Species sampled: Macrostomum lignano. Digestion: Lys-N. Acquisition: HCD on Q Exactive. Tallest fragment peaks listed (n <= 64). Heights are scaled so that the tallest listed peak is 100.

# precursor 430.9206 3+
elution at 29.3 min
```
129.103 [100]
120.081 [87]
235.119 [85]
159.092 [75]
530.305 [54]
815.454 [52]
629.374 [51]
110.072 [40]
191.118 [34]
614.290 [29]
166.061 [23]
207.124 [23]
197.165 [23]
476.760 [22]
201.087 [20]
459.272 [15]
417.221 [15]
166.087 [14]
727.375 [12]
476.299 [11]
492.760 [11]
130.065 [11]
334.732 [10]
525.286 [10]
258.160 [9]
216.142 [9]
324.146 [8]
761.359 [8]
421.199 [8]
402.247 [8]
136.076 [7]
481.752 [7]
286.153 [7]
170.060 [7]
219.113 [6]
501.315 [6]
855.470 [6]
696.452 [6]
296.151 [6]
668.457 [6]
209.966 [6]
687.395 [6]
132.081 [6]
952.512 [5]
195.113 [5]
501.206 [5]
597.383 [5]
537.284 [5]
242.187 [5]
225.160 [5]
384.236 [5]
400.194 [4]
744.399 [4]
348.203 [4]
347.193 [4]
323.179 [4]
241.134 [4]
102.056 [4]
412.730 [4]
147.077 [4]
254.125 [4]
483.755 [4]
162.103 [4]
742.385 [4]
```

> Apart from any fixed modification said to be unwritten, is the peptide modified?
None to report.

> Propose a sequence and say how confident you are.
1. KIPHWVLNRQ | 99%

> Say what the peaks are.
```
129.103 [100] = unknown
120.081 [87] = unknown
235.119 [85] = unknown
159.092 [75] = imm W
530.305 [54] = y4+
815.454 [52] = y6+
629.374 [51] = y5+
110.072 [40] = imm H
191.118 [34] = unknown
614.290 [29] = unknown
166.061 [23] = unknown
207.124 [23] = unknown
197.165 [23] = unknown
476.760 [22] = y7++
201.087 [20] = unknown
459.272 [15] = b4-NH3+
417.221 [15] = y3+
166.087 [14] = unknown
727.375 [12] = unknown
476.299 [11] = b4+
492.760 [11] = unknown
130.065 [11] = unknown
334.732 [10] = unknown
525.286 [10] = y8++
258.160 [9] = unknown
216.142 [9] = unknown
324.146 [8] = unknown
761.359 [8] = unknown
421.199 [8] = internal PHW
402.247 [8] = unknown
136.076 [7] = unknown
481.752 [7] = unknown
286.153 [7] = y2-NH3+
170.060 [7] = unknown
219.113 [6] = unknown
501.315 [6] = unknown
855.470 [6] = unknown
696.452 [6] = unknown
296.151 [6] = unknown
668.457 [6] = unknown
209.966 [6] = unknown
687.395 [6] = unknown
132.081 [6] = unknown
952.512 [5] = y7+
195.113 [5] = unknown
501.206 [5] = unknown
597.383 [5] = unknown
537.284 [5] = unknown
242.187 [5] = b2+
225.160 [5] = b2-NH3+
384.236 [5] = internal LNR
400.194 [4] = y3-NH3+
744.399 [4] = unknown
348.203 [4] = internal IPH
347.193 [4] = unknown
323.179 [4] = b5-NH3++
241.134 [4] = unknown
102.056 [4] = unknown
412.730 [4] = unknown
147.077 [4] = y1+
254.125 [4] = unknown
483.755 [4] = unknown
162.103 [4] = unknown
742.385 [4] = unknown
```

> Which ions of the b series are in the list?
b2 and b4.

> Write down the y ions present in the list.
y1, y3, y4, y5, y6, y7 and y8.

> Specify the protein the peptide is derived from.
Small ribosomal subunit protein uS13 (A0A1I8F228), residues 75 to 84; the same sequence is also encoded elsewhere (other genes: 4).